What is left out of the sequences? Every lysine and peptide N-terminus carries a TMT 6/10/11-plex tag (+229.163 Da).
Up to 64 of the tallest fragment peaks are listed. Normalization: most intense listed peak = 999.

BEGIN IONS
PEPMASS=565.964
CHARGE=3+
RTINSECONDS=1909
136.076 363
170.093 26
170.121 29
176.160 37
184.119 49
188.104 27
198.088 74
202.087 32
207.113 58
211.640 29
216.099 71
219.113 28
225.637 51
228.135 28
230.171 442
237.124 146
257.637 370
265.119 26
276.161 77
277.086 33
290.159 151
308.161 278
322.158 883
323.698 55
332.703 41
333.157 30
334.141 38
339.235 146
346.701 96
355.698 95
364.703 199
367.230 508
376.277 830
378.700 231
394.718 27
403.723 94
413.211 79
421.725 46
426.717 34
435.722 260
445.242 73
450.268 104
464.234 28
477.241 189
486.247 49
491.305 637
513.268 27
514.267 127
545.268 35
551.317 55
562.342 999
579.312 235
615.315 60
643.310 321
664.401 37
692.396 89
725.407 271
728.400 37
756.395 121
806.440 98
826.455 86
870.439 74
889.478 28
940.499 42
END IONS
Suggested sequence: HM[+15.9949]ELNTYADK (0.99)
Calculated mass: 1694.8704 Da
Intensity explained: 81%
Backbone bonds with an ion: 9 of 9
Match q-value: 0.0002
From protein: Probable isocitrate dehydrogenase [NAD] subunit alpha, mitochondrial (Idh3a, Q9VWH4)
Location: 332-341
Organism: Drosophila melanogaster
Fragment assignments: imm(Y) at 136.076, b1²⁺ at 184.119, internal NT-CO at 188.104, internal NT-H2O at 198.088, internal NT at 216.099, internal LN at 228.135, intact tag at 230.171, internal TY-CO at 237.124, b2²⁺ at 257.637, internal TY at 265.119, internal M[+15.9949]E at 277.086, b3²⁺ at 322.158, a1 at 339.235, b1 at 367.230, y1 at 376.277, b4²⁺ at 378.700, b5-H2O²⁺ at 426.717, b5²⁺ at 435.722, b2-CH4SO at 450.268, b6-H2O²⁺ at 477.241, b6²⁺ at 486.247, y2 at 491.305, b2 at 514.267, y3 at 562.342, b3-CH4SO at 579.312, a3 at 615.315, b3 at 643.310, b4-CH4SO at 692.396, y4 at 725.407, a4 at 728.400, b4 at 756.395, b5-CH4SO at 806.440, y5 at 826.455, b5 at 870.439, y6 at 940.499

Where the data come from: The biological material was derived from Drosophila melanogaster. Proteins were subjected to digestion with trypsin. Instrument and fragmentation method: Orbitrap Fusion, HCD.